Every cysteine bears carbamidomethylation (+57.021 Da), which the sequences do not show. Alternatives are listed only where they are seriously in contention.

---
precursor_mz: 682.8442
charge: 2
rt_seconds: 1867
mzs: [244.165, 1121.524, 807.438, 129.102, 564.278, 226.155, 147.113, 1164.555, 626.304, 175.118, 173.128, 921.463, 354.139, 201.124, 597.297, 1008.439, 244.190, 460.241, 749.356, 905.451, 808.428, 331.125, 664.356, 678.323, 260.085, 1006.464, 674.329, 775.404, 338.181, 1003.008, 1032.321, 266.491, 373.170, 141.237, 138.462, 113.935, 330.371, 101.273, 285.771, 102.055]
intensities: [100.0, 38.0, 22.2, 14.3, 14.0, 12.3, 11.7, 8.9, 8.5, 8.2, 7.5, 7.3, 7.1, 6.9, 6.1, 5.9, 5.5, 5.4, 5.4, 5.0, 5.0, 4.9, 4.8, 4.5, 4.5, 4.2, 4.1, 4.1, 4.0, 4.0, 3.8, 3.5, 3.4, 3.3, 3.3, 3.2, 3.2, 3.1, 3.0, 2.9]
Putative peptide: LSGDANPIHTDPK
ID confidence: 99%
Competing matches: none close
Modifications: none
Formula: C58H93N17O21
Monoisotopic mass: 1363.6732 Da
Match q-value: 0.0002
Neutral mass: 1363.674 Da
Order not fixed by the main ion series: G3-D4, P7-I8, T10-D11
Marked peaks:
* 129.102 = y(1)-H2O+
* 147.113 = y(1)+
* 173.128 = a(2)+
* 201.124 = b(2)+
* 226.155 = y(2)-H2O+
* 244.165 = y(2)+
* 260.085 = internal SGD
* 331.125 = internal SGDA
* 354.139 = internal HTD
* 373.170 = b(4)+
* 460.241 = y(4)+
* 564.278 = internal PIHTD
* 597.297 = y(5)+
* 626.304 = y(12)++
* 674.329 = precursor-NH3++
* 807.438 = y(7)+
* 905.451 = b(9)+
* 921.463 = y(8)+
* 1121.524 = b(11)+
* 1164.555 = y(11)+

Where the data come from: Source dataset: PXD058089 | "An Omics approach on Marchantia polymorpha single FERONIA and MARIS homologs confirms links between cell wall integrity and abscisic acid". The sample was taken from Marchantia polymorpha. Conditions of this sample: run type: fraction series; material: thallus with rhizoids; pooled conditions: Tak-1, Tak-2, Mpfer-1, Mpmri-1; extract: strong cation exchange fractionation; fraction: SCX fraction 6. The protein sample was treated with trypsin for digestion. Peptides were fragmented with HCD and the spectra were recorded on Q Exactive Plus.